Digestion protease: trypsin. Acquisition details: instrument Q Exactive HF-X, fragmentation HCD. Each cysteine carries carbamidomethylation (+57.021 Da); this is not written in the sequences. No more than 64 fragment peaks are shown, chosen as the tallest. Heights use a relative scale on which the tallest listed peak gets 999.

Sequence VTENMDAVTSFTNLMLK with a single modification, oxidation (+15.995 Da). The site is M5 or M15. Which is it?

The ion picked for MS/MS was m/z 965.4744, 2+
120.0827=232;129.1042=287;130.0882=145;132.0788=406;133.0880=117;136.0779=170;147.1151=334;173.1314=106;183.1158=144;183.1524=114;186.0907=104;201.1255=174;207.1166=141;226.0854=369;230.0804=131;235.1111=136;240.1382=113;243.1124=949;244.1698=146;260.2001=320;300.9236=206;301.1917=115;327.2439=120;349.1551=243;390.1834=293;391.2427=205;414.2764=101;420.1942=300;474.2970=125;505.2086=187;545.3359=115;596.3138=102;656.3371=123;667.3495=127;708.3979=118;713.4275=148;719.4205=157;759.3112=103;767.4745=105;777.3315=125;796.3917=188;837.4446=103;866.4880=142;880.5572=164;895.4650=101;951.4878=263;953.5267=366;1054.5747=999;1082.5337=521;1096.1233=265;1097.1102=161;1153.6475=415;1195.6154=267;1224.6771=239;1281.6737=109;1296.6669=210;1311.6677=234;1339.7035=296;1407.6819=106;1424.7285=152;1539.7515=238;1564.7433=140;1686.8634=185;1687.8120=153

Looking at y8 at 953.5267, y9 at 1054.5747 and y10 at 1153.6475, the match is with M5, not with M15. Answer: M5 (VTENM(+15.99)DAVTSFTNLMLK).

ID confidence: 0.90
Explained peaks:
120.0827 → immonium F
129.1042 → y1-H2O
130.0882 → y1-NH3
147.1151 → y1
173.1314 → a2
183.1158 → b2-H2O
201.1255 → b2
260.2001 → y2
391.2427 → y3
719.4205 → y6
759.3112 → b7-H2O
866.4880 → y7
953.5267 → y8
1054.5747 → y9
1153.6475 → y10
1224.6771 → y11
1339.7035 → y12
Likely also present: NQFDQTIMNEYADVLK/2 at m/z 964.96, with b2 243.1124, b3 390.1834, y4 474.2970, b4 505.2086, y5 545.3359, y6 708.3979, y7 837.4446, y8 951.4878, y9 1082.5337, y10 1195.6154, y11 1296.6669, y12 1424.7285, y13 1539.7515